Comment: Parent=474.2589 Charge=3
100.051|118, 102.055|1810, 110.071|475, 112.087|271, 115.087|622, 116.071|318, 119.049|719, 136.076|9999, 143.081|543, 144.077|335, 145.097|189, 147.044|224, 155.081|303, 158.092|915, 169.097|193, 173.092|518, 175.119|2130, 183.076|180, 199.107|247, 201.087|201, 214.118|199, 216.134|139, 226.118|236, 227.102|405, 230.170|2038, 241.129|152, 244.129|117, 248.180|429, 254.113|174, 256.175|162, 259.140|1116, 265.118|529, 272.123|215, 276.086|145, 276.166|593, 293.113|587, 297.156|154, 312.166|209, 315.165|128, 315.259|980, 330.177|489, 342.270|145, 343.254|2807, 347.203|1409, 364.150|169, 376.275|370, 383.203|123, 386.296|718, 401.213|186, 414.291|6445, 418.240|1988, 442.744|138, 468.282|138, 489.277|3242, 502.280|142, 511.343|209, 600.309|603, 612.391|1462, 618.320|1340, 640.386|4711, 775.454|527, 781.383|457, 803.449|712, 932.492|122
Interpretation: [TMT6plex]-LAPEYEAAATR
Estimated confidence: 99%
PTMs: a TMT 6/10/11-plex tag on the N-terminus
Chemical formula: C60[13C]4H102N15[15N]O20
Monoisotopic mass: 1419.7561 Da
Intensity explained: 92%
Backbone bonds with an ion: 10 of 10
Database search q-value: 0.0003
From protein: Protein disulfide-isomerase A3 (Pdia3, P27773)
Position in protein: 63-73
Protein's organism: Mus musculus
Neutral mass: 1419.755 Da
Order not fixed by the main ion series: none
Annotation:
136.08 Y immonium
414.29 b2
640.39 b4
489.28 y5
343.25 b1
175.12 y1
230.17 whole tag
418.24 y4
102.06 E immonium
612.39 a4
347.20 y3
618.32 y6
259.14 y2-NH3
315.26 a1
158.09 y1-NH3
386.30 a2
803.45 b5
115.09 internal AA-CO
600.31 y6-H2O
276.17 y2
293.11 internal EY
143.08 internal AA
265.12 internal EY-CO
775.45 a5
173.09 internal AT
330.18 y3-NH3
781.38 y7
227.10 internal PE
155.08 internal AT-H2O
112.09 R-NH3 immonium
199.11 internal PE-CO
226.12 internal AAT-H2O
272.12 internal EAA
511.34 b3
201.09 internal EA
214.12 internal AAA
169.10 internal AP
145.10 internal AT-CO
401.21 y4-NH3
183.08 internal EA-H2O
254.11 internal EAA-H2O
364.15 internal YEA
315.17 internal AAAT
932.49 b6
244.13 internal AAT

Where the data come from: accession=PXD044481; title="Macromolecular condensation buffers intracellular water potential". Source organism: Mus musculus. Experimental condition: material: primary lung fibroblasts; tmt channels: control, hypoosmotic, hyperosmotic, low temperature, high temperature (duplicates) mixed in one run. The enzyme used for digestion was trypsin. Note that the data were acquired on Q Exactive with HCD fragmentation.